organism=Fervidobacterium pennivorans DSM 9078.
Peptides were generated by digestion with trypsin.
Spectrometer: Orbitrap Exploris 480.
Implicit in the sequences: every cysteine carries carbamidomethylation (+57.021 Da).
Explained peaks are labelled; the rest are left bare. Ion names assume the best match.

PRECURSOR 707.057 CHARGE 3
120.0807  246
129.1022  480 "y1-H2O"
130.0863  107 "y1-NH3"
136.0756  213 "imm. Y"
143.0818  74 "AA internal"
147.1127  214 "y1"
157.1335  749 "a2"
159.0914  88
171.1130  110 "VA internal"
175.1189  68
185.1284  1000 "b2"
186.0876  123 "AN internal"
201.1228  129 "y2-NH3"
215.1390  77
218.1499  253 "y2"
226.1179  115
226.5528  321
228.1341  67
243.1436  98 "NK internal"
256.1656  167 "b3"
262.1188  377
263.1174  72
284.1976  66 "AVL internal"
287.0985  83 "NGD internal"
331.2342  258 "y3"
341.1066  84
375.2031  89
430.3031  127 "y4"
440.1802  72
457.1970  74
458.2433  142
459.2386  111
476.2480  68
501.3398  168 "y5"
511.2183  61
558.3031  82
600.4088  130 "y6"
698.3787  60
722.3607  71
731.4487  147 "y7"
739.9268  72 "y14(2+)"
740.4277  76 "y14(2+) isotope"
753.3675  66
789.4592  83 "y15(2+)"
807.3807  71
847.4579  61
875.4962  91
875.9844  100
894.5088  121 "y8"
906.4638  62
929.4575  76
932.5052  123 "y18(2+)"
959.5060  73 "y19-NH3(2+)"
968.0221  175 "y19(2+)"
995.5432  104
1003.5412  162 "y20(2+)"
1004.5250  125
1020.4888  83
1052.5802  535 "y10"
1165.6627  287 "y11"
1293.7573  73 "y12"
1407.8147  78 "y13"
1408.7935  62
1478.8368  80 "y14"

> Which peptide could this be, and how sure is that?
IAANGDVANKIGTYMVAVLAK [99%]

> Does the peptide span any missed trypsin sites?
Yes, 1; the enzyme did not cut after K10.